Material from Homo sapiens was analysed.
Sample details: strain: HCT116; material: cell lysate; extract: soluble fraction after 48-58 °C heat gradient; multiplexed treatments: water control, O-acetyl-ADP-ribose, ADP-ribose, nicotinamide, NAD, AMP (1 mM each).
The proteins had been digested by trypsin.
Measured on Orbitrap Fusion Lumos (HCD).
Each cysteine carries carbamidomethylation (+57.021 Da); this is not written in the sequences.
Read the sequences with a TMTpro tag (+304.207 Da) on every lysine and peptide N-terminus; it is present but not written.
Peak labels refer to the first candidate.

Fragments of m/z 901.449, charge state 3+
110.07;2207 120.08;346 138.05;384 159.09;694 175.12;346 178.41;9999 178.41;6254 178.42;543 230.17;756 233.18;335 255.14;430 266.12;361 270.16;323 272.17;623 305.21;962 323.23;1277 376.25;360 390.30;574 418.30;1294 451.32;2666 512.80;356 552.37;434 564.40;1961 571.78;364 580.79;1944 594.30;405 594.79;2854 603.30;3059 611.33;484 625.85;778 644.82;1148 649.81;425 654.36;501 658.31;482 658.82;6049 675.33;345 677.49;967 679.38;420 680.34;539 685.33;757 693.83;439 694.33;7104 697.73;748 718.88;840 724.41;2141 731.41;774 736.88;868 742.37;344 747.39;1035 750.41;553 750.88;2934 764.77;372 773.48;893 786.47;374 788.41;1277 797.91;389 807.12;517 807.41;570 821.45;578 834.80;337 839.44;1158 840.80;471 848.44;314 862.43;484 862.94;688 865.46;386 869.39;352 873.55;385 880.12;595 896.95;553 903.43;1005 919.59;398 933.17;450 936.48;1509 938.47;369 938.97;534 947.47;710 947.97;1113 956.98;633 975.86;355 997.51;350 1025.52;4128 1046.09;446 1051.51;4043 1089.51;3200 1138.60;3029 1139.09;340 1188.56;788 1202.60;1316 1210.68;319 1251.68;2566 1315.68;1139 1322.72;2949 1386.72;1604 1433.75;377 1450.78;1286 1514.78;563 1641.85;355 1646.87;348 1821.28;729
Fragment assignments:
Imm-H 110.07
Imm-W 159.09
y(1)+ 175.12
y(2)-NH3+ 255.14
y(2)+ 272.17
tag ion 305.21
a(1)+ 390.30
b(1)+ 418.30
b(8)++ 594.79
y(5)-CH4SO+ 611.33
b(9)-H2O++ 649.81
b(9)++ 658.82
y(5)+ 675.33
b(3)+ 679.38
b(10)-H2O++ 685.33
b(10)++ 694.33
y(6)-CH4SO+ 724.41
b(11)-NH3++ 742.37
b(4)+ 750.41
b(11)++ 750.88
y(6)+ 788.41
b(12)++ 807.41
b(5)+ 821.45
y(7)-CH4SO+ 839.44
p-CH4SO+++ 880.12
y(7)+ 903.43
b(6)+ 936.48
y(8)-CH4SO+ 1025.52
b(7)+ 1051.51
y(8)+ 1089.51
y(9)-CH4SO+ 1138.60
b(8)+ 1188.56
y(9)+ 1202.60
y(10)-CH4SO+ 1251.68
y(10)+ 1315.68
y(11)-CH4SO+ 1322.72
y(11)+ 1386.72
y(12)-CH4SO+ 1450.78
y(12)+ 1514.78
Ranking:
- ICTAADDHQALIWDIQQM[+15.9949]PR (confidence 99%)
Elemental formula: C110[13C]7H185N31[15N]2O36S2 | Theoretical neutral mass: 2701.3277 Da | Protein's organism: Homo sapiens | Measured neutral mass: 2701.325 Da | Peptide ends: one end was not made by the enzyme | Residues the ladder does not order: C2-T3, Q16-M18